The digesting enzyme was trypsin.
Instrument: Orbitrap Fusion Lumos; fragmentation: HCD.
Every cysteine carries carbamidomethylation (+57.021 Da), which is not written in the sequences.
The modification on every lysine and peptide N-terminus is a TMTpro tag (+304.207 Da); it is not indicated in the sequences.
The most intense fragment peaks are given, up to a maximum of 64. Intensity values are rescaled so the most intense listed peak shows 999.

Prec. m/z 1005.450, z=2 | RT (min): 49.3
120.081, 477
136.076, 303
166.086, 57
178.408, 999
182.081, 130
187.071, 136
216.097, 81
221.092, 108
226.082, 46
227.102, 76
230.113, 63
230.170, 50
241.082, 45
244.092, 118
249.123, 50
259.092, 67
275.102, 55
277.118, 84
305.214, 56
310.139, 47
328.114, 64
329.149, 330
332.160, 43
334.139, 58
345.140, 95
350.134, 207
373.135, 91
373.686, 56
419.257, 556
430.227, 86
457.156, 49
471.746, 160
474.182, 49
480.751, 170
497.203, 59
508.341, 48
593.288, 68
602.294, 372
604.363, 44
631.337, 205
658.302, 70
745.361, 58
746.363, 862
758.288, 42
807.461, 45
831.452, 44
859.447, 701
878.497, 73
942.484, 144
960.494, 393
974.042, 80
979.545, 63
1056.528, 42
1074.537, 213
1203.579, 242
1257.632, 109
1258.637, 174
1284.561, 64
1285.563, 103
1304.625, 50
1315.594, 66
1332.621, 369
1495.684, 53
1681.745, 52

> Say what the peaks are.
182.081 y1+
329.149 y2+
419.257 b1+
631.337 b3+
746.363 b4+
859.447 b5+
960.494 b6+
1074.537 b7+
1203.579 b8+
1332.621 b9+
1495.684 b10+
1681.745 b12+
497.203 y4-H2O+
942.484 b6-H2O+
1056.528 b7-H2O+
1315.594 b9-NH3+
831.452 a5+
1304.625 a9+
187.071 GE internal
216.097 TN internal
221.092 YG internal
226.082 NE-H2O internal
241.082 EE-H2O internal
244.092 NE internal
249.123 EF-CO internal
259.092 EE internal
277.118 EF internal
328.114 PDD internal
334.139 GEF internal
345.140 TNE internal
350.134 EYG internal
373.135 NEE internal
474.182 TNEE internal
120.081 imm F
136.076 imm Y
305.214 whole tag

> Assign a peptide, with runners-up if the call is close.
NPDDITNEEYGEFY
Probability correct: 99%

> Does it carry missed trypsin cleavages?
No, none.